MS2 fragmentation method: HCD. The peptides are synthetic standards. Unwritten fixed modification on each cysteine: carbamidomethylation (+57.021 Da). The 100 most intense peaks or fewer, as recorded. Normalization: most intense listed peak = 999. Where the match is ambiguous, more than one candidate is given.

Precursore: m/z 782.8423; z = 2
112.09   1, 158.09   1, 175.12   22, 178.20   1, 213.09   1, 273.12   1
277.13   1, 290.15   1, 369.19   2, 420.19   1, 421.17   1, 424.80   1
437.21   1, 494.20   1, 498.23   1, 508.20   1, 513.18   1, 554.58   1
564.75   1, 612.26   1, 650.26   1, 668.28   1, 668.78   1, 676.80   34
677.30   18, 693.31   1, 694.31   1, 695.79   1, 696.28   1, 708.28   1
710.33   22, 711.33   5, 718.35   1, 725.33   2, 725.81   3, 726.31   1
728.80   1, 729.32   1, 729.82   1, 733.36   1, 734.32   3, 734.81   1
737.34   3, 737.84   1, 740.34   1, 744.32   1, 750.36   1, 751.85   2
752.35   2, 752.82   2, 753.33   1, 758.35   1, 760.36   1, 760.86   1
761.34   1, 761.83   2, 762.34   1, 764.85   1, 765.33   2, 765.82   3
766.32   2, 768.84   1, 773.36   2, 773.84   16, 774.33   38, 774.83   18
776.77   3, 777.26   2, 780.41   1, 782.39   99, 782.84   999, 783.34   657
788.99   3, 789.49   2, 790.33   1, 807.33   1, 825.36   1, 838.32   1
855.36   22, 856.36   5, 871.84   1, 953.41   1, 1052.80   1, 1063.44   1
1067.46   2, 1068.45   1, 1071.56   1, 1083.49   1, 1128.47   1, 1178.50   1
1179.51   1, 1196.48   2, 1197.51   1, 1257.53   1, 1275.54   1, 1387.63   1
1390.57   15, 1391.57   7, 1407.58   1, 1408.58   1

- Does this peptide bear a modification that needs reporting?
  No, none.

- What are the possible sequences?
  PDRENQDCLFDR (prob. 99%)

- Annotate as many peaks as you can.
  precursor^2 (782.84); precursor^2 iso1 (783.34); precursor-NH3^2 (774.33); y10^2 (676.80); y1 (175.12); b7 (855.36); y5 (710.33); precursor-NH3^2 iso1 (774.83); y10^2 iso1 (677.30); precursor-H2O^2 (773.84); b11 (1390.57); b11 iso1 (1391.57); y5 iso1 (711.33); b7 iso1 (856.36); y11-NH3^2 (725.81); y11^2 (734.32); y8 (1067.46); y9 (1196.48); b3 (369.19); b11^2 (695.79); y10-NH3^2 (668.28); b9 (1128.47); y6 (825.36); b4 (498.23); y2-NH3 (273.12); y7 (953.41); y2 (290.15); y3 (437.21); b6 (740.34); y9-H2O (1178.50); b10 (1275.54); y1-NH3 (158.09); y6-H2O (807.33); b5 (612.26); y3-NH3 (420.19); b7-NH3 (838.32); y9-H2O iso1 (1179.51); y5-NH3 (693.31); b8^2 (508.20); b10-H2O (1257.53); b9^2 (564.75); y10-NH3^2 iso1 (668.78); b2 (213.09); immonium R-NH3 (112.09)

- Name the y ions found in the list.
  y1, y2, y3, y5, y6, y7, y8, y9, y10 and y11.